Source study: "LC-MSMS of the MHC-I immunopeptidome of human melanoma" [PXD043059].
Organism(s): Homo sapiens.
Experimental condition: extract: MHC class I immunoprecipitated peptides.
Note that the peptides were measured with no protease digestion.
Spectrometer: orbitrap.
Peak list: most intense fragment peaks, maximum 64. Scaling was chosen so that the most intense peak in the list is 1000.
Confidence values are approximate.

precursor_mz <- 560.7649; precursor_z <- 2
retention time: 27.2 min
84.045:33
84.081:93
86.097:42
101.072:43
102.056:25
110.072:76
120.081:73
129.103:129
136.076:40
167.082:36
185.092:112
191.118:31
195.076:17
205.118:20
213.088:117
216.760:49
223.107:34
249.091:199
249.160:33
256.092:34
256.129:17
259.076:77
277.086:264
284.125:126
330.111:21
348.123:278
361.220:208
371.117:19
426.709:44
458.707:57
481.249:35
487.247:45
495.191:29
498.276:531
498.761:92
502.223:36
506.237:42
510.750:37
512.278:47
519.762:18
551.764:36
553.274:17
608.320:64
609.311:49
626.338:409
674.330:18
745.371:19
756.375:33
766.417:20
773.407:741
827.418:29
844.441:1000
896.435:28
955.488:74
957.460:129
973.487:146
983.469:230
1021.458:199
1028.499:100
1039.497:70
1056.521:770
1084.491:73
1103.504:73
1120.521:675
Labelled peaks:
- 844.441: y7
- 773.407: y6
- 1120.521: precursor
- 498.276: y4
- 626.338: y5
- 348.123: b3
- 277.086: b2
- 361.220: y3
- 249.091: a2
- 973.487: y8
- 284.125: b3-CH4SO
- 213.088: b2-CH4SO
- 259.076: b2-H2O
- 110.072: imm H
- 120.081: imm F
- 458.707: b7++
- 609.311: y5-NH3
- 487.247: y8++
- 101.072: imm Q
- 551.764: precursor-H2O++
- 502.223: b8++
- 481.249: y4-NH3
- 756.375: y6-NH3
- 84.045: imm E-H2O
- 827.418: y7-NH3
- 495.191: b4
- 102.056: imm E
- 330.111: b3-H2O
- 205.118: y2
Top candidate: M[+15.9949]EAFQHRSV (0.99)
PTMs: oxidation on M1
Precursor mass error: +1.9 ppm
Source protein: Signal transducer and activator of transcription 6 (STAT6, P42226)
Protein's organism: Homo sapiens
Precursor neutral mass: 1119.515 Da
Residues the ladder does not order: none